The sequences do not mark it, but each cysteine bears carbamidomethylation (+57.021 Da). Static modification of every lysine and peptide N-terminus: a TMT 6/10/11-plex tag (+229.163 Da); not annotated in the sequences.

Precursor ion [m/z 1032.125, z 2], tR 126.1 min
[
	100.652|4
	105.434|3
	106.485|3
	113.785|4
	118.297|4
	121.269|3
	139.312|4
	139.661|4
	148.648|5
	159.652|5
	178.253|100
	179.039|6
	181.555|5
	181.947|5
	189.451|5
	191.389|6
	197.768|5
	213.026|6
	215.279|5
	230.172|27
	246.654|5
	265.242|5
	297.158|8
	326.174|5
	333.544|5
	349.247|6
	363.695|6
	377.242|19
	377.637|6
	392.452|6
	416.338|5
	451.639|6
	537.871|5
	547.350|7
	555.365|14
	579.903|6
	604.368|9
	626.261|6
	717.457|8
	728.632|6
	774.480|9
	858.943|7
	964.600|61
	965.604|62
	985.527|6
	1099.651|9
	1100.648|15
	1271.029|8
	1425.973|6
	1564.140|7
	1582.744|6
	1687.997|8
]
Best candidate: FLGGLGPLDPQALPLLGR, probability 0.90
Modifications: only the fixed ones
Formula: C94[13C]4H160N23[15N]O24
Theoretical neutral mass: 2062.2142 Da
Matched intensity: 44%
Backbone bonds with an ion: 7 of 17
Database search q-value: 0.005
Source protein: Flagellar Assembly Protein A N-terminal region domain-containing protein (Dhaf_4099, B8FTL6)
Position in protein: 443-460
Organism: Desulfitobacterium hafniense
Interpreted peaks:
mz,ion
555.365,y5
964.600,y9
377.242,b1 +F
547.350,b3 +LG
604.368,b4 +G
717.457,b5 +L
774.480,b6 +G
1099.651,b9 +PLD
349.247,a1
297.158,int(PQA)
326.174,int(PLD)
230.172,whole tag
965.604,y9 M+1

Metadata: organism=Desulfitobacterium hafniense DCB-2. Conditions of this sample: strain: DCB-2; material: cells; extract: OFF-Gel peptide fraction; fraction: 02. Protein digestion was performed with trypsin. The mass spectrometer used was Orbitrap Fusion Lumos, with HCD as the fragmentation method.